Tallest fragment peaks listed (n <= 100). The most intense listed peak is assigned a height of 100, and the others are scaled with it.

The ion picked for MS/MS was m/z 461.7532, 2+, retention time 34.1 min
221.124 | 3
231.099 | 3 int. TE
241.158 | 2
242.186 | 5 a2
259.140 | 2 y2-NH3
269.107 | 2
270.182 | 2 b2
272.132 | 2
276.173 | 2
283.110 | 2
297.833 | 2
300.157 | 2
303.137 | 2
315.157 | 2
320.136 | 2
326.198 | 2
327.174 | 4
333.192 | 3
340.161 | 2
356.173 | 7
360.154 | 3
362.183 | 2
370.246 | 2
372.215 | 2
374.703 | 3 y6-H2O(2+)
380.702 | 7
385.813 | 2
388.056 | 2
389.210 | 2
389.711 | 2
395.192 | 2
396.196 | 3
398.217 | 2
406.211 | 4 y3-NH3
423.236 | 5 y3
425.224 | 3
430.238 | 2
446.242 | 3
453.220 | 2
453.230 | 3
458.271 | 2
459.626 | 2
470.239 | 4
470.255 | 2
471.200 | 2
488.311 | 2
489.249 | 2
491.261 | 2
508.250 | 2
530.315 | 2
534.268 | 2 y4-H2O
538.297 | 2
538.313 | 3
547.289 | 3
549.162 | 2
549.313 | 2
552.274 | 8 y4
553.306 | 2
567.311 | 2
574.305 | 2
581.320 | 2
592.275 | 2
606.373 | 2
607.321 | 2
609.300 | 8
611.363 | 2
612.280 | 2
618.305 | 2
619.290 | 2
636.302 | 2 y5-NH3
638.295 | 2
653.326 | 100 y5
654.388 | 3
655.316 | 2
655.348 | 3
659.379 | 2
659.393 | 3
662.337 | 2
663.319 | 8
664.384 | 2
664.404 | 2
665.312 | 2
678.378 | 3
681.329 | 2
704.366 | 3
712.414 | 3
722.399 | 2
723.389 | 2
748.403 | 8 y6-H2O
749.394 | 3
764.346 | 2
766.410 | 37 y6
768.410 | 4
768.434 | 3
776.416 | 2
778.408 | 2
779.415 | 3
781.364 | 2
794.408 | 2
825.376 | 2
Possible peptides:
1. (+57.02)-VLTEFTR 0.85
Mods: carbamidomethylation on the N-terminus
Error: -0.1 ppm
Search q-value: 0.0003
From protein: Importin-9 (IPO9, Q96P70)
Protein positions: 169-175
Protein's organism: Homo sapiens
Precursor neutral mass: 921.492 Da
Order not shown by the fragments: F5-R7

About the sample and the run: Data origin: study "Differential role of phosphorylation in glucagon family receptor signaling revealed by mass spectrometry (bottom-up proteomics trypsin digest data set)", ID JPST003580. This one is from Homo sapiens. Conditions of this sample: strain: FreeStyle 293-F; material: cells; treatment: glucagon (1-29); dose: 1 µM; time: 10 min. For digestion, trypsin was used.